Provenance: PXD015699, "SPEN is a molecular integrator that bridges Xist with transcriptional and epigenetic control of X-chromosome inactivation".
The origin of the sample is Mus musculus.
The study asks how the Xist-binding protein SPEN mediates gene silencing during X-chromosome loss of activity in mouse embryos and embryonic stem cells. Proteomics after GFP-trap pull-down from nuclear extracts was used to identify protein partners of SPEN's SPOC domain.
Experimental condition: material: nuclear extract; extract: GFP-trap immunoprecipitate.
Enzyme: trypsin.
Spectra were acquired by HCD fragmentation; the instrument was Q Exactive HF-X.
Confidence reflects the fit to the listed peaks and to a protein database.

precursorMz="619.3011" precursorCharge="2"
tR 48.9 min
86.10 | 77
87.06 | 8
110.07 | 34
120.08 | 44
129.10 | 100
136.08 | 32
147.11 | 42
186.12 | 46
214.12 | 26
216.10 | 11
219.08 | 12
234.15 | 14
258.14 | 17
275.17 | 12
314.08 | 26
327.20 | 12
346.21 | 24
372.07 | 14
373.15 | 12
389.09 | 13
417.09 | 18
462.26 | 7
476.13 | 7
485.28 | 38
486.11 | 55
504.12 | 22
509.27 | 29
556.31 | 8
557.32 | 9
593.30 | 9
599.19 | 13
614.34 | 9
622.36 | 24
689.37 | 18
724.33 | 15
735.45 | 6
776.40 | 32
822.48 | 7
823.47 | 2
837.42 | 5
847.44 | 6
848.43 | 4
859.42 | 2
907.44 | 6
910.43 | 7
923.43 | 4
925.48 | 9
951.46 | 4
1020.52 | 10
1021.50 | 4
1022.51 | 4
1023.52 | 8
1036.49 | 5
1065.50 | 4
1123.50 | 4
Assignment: ATNNLMMLDSK (prob. 99%)
Modifications: none | Molecular formula: C50H88N14O18S2 | Calculated monoisotopic mass: 1236.5842 Da | Precursor error: +2.7 ppm | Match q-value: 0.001 | Precursor neutral mass: 1236.588 Da | Residues the ladder does not order: A1-T2, L8-D9
Assigned peaks: [(129.10, "y1-H2O"), (86.10, "imm(L/I)"), (147.11, "y1"), (724.33, "y6"), (234.15, "y2"), (593.30, "y5"), (87.06, "imm(N)"), (462.26, "y4"), (837.42, "y7"), (1065.50, "y9"), (951.46, "y8")]